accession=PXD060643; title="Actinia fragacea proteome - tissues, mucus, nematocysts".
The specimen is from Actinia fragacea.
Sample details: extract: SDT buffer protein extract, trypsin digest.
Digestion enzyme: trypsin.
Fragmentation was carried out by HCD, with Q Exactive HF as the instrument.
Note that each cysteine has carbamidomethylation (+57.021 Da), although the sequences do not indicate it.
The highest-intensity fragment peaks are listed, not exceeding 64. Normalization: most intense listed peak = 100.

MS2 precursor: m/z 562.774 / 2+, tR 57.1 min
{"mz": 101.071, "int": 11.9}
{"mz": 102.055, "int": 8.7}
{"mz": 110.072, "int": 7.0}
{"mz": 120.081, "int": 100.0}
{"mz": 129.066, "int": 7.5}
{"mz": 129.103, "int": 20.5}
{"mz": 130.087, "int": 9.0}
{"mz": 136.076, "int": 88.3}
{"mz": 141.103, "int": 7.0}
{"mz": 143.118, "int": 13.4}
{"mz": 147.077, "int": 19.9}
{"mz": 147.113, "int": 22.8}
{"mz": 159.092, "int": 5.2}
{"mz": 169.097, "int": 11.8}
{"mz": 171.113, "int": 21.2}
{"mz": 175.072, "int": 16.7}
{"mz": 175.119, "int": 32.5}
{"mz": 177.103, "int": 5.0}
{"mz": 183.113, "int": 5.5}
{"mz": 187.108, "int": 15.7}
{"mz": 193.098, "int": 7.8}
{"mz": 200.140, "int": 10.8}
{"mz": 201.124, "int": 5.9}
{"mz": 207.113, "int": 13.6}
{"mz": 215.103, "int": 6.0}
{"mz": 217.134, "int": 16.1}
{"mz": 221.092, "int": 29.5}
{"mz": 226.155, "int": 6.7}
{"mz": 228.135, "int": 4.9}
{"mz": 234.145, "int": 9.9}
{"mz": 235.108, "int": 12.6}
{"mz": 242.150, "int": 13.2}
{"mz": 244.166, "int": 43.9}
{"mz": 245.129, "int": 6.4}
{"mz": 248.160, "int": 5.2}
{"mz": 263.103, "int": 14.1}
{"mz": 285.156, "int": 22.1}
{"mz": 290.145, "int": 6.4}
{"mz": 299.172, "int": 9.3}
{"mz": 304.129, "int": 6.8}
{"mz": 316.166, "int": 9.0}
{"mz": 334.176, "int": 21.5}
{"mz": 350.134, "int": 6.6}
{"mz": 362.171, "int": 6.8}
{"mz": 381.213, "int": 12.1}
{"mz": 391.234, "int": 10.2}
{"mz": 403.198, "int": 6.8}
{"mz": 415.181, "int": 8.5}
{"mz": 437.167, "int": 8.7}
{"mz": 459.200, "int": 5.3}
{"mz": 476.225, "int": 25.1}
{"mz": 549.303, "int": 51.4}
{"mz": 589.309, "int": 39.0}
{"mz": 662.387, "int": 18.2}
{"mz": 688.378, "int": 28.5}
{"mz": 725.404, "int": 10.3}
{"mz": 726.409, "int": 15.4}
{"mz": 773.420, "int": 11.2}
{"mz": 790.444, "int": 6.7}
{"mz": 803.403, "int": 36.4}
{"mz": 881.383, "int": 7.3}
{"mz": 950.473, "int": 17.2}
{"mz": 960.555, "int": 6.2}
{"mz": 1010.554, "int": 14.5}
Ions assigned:
| m/z | ion |
|---|---|
| 175.119 | y1 |
| 290.145 | y2 |
| 476.225 | y3 |
| 589.309 | y4 |
| 688.378 | y5 |
| 803.403 | y6 |
| 950.473 | y7 |
| 175.072 | b2 |
| 437.167 | b4 |
| 459.200 | y3-NH3 |
| 304.129 | b3-H2O |
| 147.077 | a2 |
| 350.134 | SFD internal |
| 362.171 | FDV internal |
| 120.081 | immonium F |
| 159.092 | immonium W |
Proposed sequence: SSFDVIWDR
Assignment confidence: very high, 99%
Next best: -
PTMs: none
Molecular formula: C51H73N13O16
Theoretical neutral mass: 1123.5298 Da
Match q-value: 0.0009
Observed mass: 1123.533 Da
Likely also present: YGLQLPAFSK (2+), giving y1 147.113, b2 221.092, y2 234.145, b3 334.176, y3 381.213, y5 549.303, y6 662.387, y7 790.444, y9 960.555